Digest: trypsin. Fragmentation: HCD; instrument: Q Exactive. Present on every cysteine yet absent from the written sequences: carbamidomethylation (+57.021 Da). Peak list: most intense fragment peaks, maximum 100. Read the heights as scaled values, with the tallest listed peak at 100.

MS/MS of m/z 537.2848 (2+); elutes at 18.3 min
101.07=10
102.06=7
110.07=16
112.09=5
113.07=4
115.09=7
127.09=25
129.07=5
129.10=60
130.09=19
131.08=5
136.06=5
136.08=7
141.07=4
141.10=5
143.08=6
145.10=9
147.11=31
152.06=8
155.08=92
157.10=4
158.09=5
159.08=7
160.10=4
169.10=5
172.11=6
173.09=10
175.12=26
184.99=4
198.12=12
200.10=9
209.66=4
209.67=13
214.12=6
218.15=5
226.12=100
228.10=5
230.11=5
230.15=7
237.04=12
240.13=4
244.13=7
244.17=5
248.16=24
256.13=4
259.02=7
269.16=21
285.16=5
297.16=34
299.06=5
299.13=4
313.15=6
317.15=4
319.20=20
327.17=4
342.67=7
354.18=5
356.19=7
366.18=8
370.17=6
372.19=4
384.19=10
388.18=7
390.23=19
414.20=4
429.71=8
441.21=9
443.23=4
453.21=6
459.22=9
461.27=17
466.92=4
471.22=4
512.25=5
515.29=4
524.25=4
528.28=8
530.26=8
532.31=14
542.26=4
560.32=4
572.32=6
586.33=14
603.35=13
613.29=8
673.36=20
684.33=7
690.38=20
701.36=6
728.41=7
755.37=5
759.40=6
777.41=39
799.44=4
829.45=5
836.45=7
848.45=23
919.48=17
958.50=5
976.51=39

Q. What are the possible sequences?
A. PGAASSAAAAATK
Confidence: 99%
Alternative assignments: none in contention

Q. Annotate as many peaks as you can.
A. 101.07 is GA-CO internal, 115.09 is AA-CO internal, 127.09 is a2, 129.07 is GA internal, 129.10 is y1-H2O, 130.09 is y1-NH3, 131.08 is AS-CO internal, 141.07 is AS-H2O internal, 143.08 is AA internal, 145.10 is AT-CO internal, 147.11 is y1, 155.08 is b2, 159.08 is AS internal, 173.09 is AT internal, 198.12 is a3, 200.10 is GAA internal, 214.12 is AAA internal, 226.12 is b3, 230.11 is AAS internal, 230.15 is y2-H2O, 244.13 is AAT internal, 248.16 is y2, 269.16 is a4, 285.16 is AAAA internal, 297.16 is b4, 317.15 is AASS internal, 319.20 is y3, 356.19 is a5, 366.18 is b5-H2O, 384.19 is b5, 390.23 is y4, 443.23 is a6, 453.21 is b6-H2O, 461.27 is y5, 471.22 is b6, 524.25 is b7-H2O, 528.28 is parent-H2O++, 532.31 is y6, 542.26 is b7, 603.35 is y7, 613.29 is b8, 684.33 is b9, 690.38 is y8, 755.37 is b10, 759.40 is y9-H2O, 777.41 is y9, 848.45 is y10, 919.48 is y11, 958.50 is y12-H2O, 976.51 is y12